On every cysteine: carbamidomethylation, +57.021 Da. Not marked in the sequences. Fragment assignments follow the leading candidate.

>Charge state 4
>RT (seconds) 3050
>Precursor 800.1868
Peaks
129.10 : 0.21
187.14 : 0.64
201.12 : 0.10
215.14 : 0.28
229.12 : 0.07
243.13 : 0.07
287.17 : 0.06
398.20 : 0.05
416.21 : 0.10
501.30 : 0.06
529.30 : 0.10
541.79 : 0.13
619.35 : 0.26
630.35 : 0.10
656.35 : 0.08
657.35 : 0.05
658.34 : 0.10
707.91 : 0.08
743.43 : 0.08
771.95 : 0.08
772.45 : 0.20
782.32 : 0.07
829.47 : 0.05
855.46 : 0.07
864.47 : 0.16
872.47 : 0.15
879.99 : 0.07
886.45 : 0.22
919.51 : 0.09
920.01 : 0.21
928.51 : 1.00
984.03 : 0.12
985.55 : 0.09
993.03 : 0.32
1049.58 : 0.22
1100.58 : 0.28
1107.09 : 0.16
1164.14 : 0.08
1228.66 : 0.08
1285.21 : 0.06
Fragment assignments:
y11^2: 707.91
y12^2: 771.95
y13^2: 829.47
y14^2: 879.99
y15^2: 928.51
y15^3: 619.35
y16^2: 993.03
y17^2: 1049.58
y18^2: 1107.09
b2: 215.14
b5: 501.30
b6: 630.35
b7: 743.43
b8: 872.47
b10: 1100.58
y1-H2O: 129.10
y15-H2O^2: 919.51
y15-NH3^2: 920.01
y16-H2O^2: 984.03
b10-H2O^2: 541.79
a2: 187.14
int(ID-CO): 201.12
int(ID): 229.12
int(EI): 243.13
int(TGK): 287.17
int(TGKE): 416.21
Possible sequences: {"TLTGKEIEIDIEPTDKVERIKERVEEK": 0.99}
Formula: C138H237N37O49
Calculated mass: 3196.7191 Da
Matched intensity: 78%
Source protein: Ubiquitin-like protein NEDD8 (NEDD8, Q15843)
Stretches of unproven order: T1-L2, T3-K5, V17-K27

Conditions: Taxonomy: Homo sapiens. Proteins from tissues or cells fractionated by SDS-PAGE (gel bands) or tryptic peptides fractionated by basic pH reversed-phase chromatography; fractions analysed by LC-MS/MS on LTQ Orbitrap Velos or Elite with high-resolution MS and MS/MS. The sample: clinical group: histologically normal; time: fetal; material: ovary; extract: basic reversed-phase peptide fractionation; method: basic reversed-phase fractionation, LTQ Orbitrap Elite; fraction: 05. The digesting enzyme was trypsin. How were the ions fragmented? By HCD.